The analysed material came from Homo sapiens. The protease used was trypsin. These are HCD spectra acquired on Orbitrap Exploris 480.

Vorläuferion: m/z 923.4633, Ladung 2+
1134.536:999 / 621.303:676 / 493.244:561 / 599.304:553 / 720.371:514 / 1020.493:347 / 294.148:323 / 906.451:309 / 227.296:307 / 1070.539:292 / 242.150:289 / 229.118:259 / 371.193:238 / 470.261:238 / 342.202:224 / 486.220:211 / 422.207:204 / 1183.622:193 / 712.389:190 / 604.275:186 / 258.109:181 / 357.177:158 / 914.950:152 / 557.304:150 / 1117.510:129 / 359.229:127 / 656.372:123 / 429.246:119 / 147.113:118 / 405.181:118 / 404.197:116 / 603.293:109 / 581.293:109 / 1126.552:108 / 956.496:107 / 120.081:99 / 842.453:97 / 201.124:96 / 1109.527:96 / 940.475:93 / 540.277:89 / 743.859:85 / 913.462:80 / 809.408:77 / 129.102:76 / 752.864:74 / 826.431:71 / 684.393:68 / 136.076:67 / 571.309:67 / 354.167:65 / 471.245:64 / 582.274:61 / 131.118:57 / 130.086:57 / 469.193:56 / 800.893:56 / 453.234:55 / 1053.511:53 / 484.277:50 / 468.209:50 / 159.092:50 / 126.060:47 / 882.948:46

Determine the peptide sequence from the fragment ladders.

The precursor has m/z 923.4633 and charge 2+, which gives a neutral mass of 1844.912 Da.

In the y series, reading runs from the C-terminus and begins at water plus a proton (19.018):
y1 147.113: +128.095 = K
y2 294.148: +147.035 = M(+15.99)
y3 422.207: +128.059 = Q
y4 493.244: +71.037 = A
y5 621.303: +128.059 = Q
y6 720.371: +99.068 = V
y7 906.451: +186.080 = W
y8 1020.493: +114.042 = N
y9 1134.536: +114.043 = N
Step from the last y ion to MH+: 711.38 = residues left unassigned

The b-ion series, read from the N-terminus, with a start of 1.007 (one proton):
b2 229.118: +228.111 = possibly D + L/I, or E + V, or M + P (order not shown)
b3 342.202: +113.084 = L/I
b4 470.261: +128.059 = Q
b5 599.304: +129.043 = E
b6 712.389: +113.085 = L/I
b7 826.431: +114.042 = N
b8 940.475: +114.044 = N
b9 1126.552: +186.077 = W

So far the sequence reads <gap 228.111>LQELNNWVQAQM(ox)K, with masses in place of the unread parts. I and L are not distinguished.

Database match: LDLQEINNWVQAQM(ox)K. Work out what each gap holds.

LD weighs 228.111, for the gap of 228.111.
The whole peptide comes to 1844.909 Da, against 1844.912 measured.

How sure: almost certain
Interpreted peaks:
129.102: y1-H2O
130.086: y1-NH3
147.113: y1
159.092: immonium W
201.124: a2
229.118: b2
242.150: LQ internal
258.109: QE internal
294.148: y2
342.202: b3
357.177: DLQ internal
371.193: LQE internal
404.197: y3-H2O
405.181: y3-NH3
422.207: y3
429.246: y4-CH4SO
453.234: b4-NH3
470.261: b4
484.277: LQEI internal
486.220: DLQE internal
493.244: y4
557.304: y5-CH4SO
571.309: a5
581.293: b5-H2O
582.274: b5-NH3
599.304: b5
604.275: y5-NH3
621.303: y5
656.372: y6-CH4SO
684.393: a6
712.389: b6
720.371: y6
743.859: y12-H2O++
752.864: y12++
800.893: y13-NH3++
809.408: y13++
826.431: b7
842.453: y7-CH4SO
906.451: y7
914.950: p-NH3++
940.475: b8
956.496: y8-CH4SO
1020.493: y8
1070.539: y9-CH4SO
1109.527: b9-NH3
1117.510: y9-NH3
1126.552: b9
1134.536: y9
1183.622: y10-CH4SO